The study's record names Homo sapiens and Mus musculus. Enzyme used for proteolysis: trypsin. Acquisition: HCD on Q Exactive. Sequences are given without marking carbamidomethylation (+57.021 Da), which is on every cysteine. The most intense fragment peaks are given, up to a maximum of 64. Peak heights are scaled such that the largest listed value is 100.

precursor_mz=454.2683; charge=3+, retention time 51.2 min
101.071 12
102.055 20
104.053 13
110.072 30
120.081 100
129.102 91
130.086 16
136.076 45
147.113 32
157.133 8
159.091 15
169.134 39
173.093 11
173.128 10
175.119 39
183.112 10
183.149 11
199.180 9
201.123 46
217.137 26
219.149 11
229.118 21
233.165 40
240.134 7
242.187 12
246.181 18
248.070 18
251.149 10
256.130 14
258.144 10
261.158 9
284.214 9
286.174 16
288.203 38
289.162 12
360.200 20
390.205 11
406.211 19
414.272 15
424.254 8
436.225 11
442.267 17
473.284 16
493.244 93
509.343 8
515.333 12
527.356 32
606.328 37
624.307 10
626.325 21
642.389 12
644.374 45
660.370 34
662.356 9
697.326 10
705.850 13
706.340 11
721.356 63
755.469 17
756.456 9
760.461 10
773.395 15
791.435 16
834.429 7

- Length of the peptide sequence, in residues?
  12 residues in total.

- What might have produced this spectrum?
    LKTALLDISCVK	0.99

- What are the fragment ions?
  y1 at 147.113, y2 at 246.181, y3 at 406.211, y4 at 493.244, y5 at 606.328, y6 at 721.356, b2 at 242.187, b4 at 414.272, b5 at 527.356, b7 at 755.469, y1-H2O at 129.102, y1-NH3 at 130.086, b5-H2O at 509.343, TAL internal at 286.174

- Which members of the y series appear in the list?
  y1, y2, y3, y4, y5 and y6.

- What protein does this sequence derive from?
  Long-chain-fatty-acid--CoA ligase 4 (ACSL4, O60488, Homo sapiens), residues 212 to 223.

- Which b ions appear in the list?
  b2, b4, b5 and b7.